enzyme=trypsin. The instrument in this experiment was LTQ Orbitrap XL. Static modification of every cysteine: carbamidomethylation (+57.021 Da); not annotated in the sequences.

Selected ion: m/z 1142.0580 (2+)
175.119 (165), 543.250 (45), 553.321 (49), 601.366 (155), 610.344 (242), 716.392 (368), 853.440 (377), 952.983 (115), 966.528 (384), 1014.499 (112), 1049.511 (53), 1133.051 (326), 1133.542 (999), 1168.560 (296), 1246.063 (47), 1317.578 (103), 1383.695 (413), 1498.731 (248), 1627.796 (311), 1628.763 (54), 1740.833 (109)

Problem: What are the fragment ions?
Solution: y1 175.119; b6 543.250; y4 553.321; y5 610.344; y7 853.440; y8 966.528; y19^2+ 1049.511; precursor-H2O^2+ 1133.051; precursor-NH3^2+ 1133.542; b13 1317.578; y12 1383.695; y13 1498.731; y14 1627.796; y15 1740.833

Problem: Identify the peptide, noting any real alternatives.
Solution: NAASQALEDSKSDIGWGHQIR (prob. 0.99)

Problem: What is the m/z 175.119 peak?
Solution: m/z 175.119 corresponds to y1, i.e. the last residue (R), charge 1+.